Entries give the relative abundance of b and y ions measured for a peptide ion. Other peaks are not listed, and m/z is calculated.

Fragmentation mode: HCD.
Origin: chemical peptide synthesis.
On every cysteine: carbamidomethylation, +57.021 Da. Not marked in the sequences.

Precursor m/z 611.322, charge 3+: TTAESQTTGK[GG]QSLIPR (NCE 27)
203.103	559	b2
272.172	959	y2
274.140	40	b3
357.219	20	y6++
385.256	340	y3
403.182	100	b4
478.288	40	y7++
490.214	20	b5
498.340	170	y4
506.799	90	y8++
557.322	90	y9++
585.372	450	y5
607.846	170	y10++
618.273	50	b6
667.813	20	b12++
671.875	50	y11++
713.430	360	y6
715.392	440	y12++
719.321	20	b7
779.913	260	y13++
780.897	80	b14++
815.431	999	y14++
865.955	100	y15++
955.568	60	y7
1012.590	230	y8
1113.637	150	y9
1214.685	120	y10

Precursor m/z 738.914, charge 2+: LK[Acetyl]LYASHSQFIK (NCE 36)
147.113	230	y1
260.197	150	y2
284.197	999	b2
397.281	210	b3
535.324	50	y4
597.319	60	y10++
622.356	230	y5
759.415	160	y6
846.447	180	y7
917.484	280	y8
1070.563	60	b9
1080.547	420	y9
1193.631	430	y10
1217.631	40	b10

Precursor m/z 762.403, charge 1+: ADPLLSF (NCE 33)
166.086	140	y1
187.071	160	b2
253.118	220	y2
284.124	999	b3
366.202	210	y3
397.208	539	b4
510.292	460	b5
576.339	679	y5
597.324	130	b6

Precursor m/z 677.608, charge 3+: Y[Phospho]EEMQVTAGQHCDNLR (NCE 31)
175.119	160	y1
373.080	290	b2
500.225	40	y8++
502.122	40	b3
535.743	110	y9++
586.267	240	y10++
635.802	240	y11++
677.304	999	y5
699.831	130	y12++
765.351	100	y13++
814.362	100	y6
829.872	100	y14++
999.443	130	y8
1070.480	60	y9
1171.527	140	y10
1270.596	50	y11

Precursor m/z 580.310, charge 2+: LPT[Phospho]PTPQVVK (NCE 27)
147.113	240	y1
211.144	160	b2
246.181	150	y2
336.208	20	y6++
345.250	40	y3
384.734	20	y7++
392.158	480	b3
523.768	999	y9++
570.361	170	y5
671.409	30	y6
768.461	739	y7
815.370	70	b7
914.438	130	b8
949.475	50	y8
1013.507	90	b9

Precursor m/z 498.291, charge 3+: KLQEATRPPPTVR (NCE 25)
175.119	50	y1
242.186	50	b2
333.700	50	y6++
370.245	20	b3
414.240	150	b7++
462.275	20	y8++
462.767	10	b8++
472.288	20	y4
497.793	170	y9++
499.287	20	b4
562.315	210	y10++
610.343	30	b11++
626.344	849	y11++
659.878	60	b12++
666.393	140	y6
682.886	999	y12++

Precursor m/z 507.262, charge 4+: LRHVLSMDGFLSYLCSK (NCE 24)
147.113	10	y1
234.145	30	y2
254.133	10	y4++
310.206	30	b5++
335.665	70	y5++
353.722	10	b6++
379.181	110	y6++
394.175	140	y3
407.251	20	b3
419.242	10	b7++
435.723	60	y7++
452.908	50	b12+++
476.755	50	b8++
505.266	659	b9++
507.260	999	y4
509.257	20	y8++
578.800	759	b10++
619.404	40	b5
635.342	180	b11++
670.323	320	y5
678.858	110	b12++
706.436	10	b6
757.355	649	y6
760.390	10	b13++
837.476	10	b7
870.439	60	y7
1009.525	110	b9
1156.593	30	b10

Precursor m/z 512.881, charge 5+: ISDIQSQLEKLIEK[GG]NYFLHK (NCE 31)
147.113	250	y1
201.123	929	b2
284.172	360	y2
316.150	999	b3
397.256	210	y3
398.208	60	y8+++
411.219	40	y6++
429.234	470	b4
516.296	70	y11+++
532.288	230	y7++
544.324	270	y4
557.293	140	b5
559.310	160	y12+++
596.809	240	y8++
597.005	569	y13+++
628.348	120	b11++
639.691	80	y14+++
644.325	60	b6
653.351	290	y9++
668.702	500	y15+++
707.388	230	y5
709.893	220	y10++
711.388	100	y16+++
749.412	90	b13++
773.941	360	y11++
821.430	290	y6
838.462	360	y12++
895.004	410	y13++
1002.549	120	y15++
1063.568	70	y7
1192.611	50	y8

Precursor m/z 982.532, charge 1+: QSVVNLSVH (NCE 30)
156.077	999	y1
216.098	240	b2
255.145	460	y2
315.166	490	b3
342.177	659	y3
414.235	440	b4
455.261	420	y4
528.278	290	b5
569.304	729	y5
641.362	260	b6
668.373	300	y6
728.394	190	b7
767.441	120	y7
827.462	140	b8

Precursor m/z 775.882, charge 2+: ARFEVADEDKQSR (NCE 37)
175.119	400	y1
228.146	300	b2
390.210	110	y3
504.257	160	b4
518.305	999	y4
645.310	140	b11++
674.362	130	b6
762.374	639	y6
789.389	909	b7
918.432	130	b8
948.438	450	y8
1033.458	769	b9
1047.506	330	y9
1176.549	150	y10
1323.618	240	y11

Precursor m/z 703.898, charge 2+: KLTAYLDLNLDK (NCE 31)
147.113	171	y1
242.186	244	b2
262.140	292	y2
343.234	85	b3
375.224	122	y3
414.271	98	b4
489.267	219	y4
577.334	110	b5
602.351	329	y5
690.419	73	b6
717.378	256	y6
805.445	171	b7
830.462	341	y7
918.529	110	b8
993.525	439	y8
1032.572	134	b9
1064.562	366	y9
1145.656	49	b10
1165.610	999	y10
1260.683	98	b11
1278.694	341	y11